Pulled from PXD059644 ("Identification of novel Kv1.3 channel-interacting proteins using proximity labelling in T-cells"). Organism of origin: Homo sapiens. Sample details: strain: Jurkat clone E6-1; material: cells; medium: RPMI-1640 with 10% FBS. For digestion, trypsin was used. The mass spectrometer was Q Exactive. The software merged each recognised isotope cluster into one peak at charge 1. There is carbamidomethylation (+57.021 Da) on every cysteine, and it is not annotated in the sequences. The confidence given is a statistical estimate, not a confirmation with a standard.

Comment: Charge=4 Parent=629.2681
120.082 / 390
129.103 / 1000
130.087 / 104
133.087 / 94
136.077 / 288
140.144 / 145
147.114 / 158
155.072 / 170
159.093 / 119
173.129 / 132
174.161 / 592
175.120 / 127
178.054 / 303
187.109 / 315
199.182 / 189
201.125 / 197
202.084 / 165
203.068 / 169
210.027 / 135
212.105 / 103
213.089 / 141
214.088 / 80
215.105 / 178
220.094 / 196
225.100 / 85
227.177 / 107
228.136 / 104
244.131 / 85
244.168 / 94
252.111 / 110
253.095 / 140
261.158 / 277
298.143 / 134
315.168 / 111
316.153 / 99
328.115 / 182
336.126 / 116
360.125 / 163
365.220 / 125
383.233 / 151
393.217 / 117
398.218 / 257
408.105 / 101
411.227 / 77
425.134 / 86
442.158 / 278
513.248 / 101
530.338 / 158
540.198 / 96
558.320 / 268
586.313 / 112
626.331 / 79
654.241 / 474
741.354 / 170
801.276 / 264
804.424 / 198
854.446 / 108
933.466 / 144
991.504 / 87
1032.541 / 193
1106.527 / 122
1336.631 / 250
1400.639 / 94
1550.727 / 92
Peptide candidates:
1. NPDDPDM(ox)VDVFM(ox)DHLDIDHNK (secure, 99%)
Modifications: oxidation on M7 and oxidation on M12 | Formula: C105H156N28O40S2 | Calculated monoisotopic mass: 2513.0475 Da | Precursor error: -1.7 ppm | Matched intensity: 44% | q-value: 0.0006 | Measured neutral mass: 2513.043 Da | Order not fixed by the main ion series: N1-P2, P5-D6, V8-V10, F11-M12
Peak identities: 120.082 = immonium F; 129.103 = y1-H2O; 130.087 = y1-NH3; 147.114 = y1; 212.105 = b2; 244.131 = y2-NH3; 261.158 = y2; 328.115 = internal PDD; 360.125 = internal PDM(ox); 398.218 = y3; 425.134 = b4-NH3; 442.158 = b4; 513.248 = y4; 540.198 = internal PDDPD; 626.331 = y5; 654.241 = b6; 741.354 = y6; 801.276 = b7; 854.446 = y7; 991.504 = y8; 1106.527 = y9; 1336.631 = y11-CH4SO; 1400.639 = y11; 1550.727 = y13-CH4SO